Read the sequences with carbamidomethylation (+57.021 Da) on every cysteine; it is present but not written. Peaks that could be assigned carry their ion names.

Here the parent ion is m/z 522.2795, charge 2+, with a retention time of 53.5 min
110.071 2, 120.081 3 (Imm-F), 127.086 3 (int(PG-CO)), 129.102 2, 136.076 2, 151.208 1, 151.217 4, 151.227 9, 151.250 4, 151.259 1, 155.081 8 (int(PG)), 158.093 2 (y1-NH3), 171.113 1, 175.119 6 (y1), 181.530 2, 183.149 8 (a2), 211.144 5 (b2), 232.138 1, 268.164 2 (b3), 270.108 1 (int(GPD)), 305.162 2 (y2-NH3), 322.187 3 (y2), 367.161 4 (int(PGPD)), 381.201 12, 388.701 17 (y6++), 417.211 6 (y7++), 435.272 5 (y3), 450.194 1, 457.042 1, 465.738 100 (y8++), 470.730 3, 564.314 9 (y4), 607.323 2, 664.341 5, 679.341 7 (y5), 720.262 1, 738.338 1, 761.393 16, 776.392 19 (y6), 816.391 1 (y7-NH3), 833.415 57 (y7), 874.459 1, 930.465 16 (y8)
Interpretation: LPGPDELFR
Confidence: 0.99
Molecular formula: C48H74N12O14; Theoretical neutral mass: 1042.5447 Da; Precursor error: -0.3 ppm; Matched intensity: 80%; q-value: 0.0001; Source protein: UPF0690 protein C1orf52 (C1orf52, Q8N6N3); Position in protein: 56-64; Protein's organism: Homo sapiens; Residues the ladder does not order: none

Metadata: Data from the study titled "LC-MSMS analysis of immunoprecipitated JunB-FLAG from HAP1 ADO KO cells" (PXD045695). Sampled organism(s): Homo sapiens. Experimental condition: strain: HAP1; material: cells; genotype: ADO knockout, transfected with JUNB-FLAG plasmid; health: chronic myelogenous leukemia derived cell line; treatment: non-targeting control siRNA; dose: 25 nM siRNA; medium: IMDM; extract: JUNB-FLAG immunoprecipitation (Flag-Trap), Arg-C digest. The peptide ions were fragmented by HCD; the mass spectrometer was Orbitrap Eclipse.